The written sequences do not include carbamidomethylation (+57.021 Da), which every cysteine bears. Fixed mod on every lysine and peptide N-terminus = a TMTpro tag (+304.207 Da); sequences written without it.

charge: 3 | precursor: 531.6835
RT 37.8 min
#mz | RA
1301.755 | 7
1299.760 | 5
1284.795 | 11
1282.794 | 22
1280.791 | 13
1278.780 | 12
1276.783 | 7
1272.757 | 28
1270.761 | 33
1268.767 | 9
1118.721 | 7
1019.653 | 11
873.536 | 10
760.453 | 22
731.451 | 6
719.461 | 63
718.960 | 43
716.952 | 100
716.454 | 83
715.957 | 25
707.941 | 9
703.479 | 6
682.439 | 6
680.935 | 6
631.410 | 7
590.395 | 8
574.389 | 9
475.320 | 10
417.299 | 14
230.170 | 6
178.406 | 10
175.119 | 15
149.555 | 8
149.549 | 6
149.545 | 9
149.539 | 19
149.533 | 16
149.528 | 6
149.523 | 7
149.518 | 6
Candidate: GLVGEIIKR, 99%
Modified residues: only the fixed ones | Molecular formula: C60[13C]14H131N15[15N]4O18 | Calculated monoisotopic mass: 1592.0271 Da | Intensity explained: 17% | Bonds covered: 6 of 8 | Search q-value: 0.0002
Peak labels:
* 175.119 = y1
* 417.299 = y4^2+
* 1019.653 = y6
* 1118.721 = y7
* 475.320 = b2
* 574.389 = b3
* 631.410 = b4
* 760.453 = b5
* 873.536 = b6
* 590.395 = y2-NH3
* 703.479 = y3-NH3

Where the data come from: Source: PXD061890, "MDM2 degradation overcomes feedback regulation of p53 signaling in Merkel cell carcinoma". Sampled organism(s): Homo sapiens. Protease used: trypsin. Data were collected with HCD fragmentation on Orbitrap Fusion Lumos.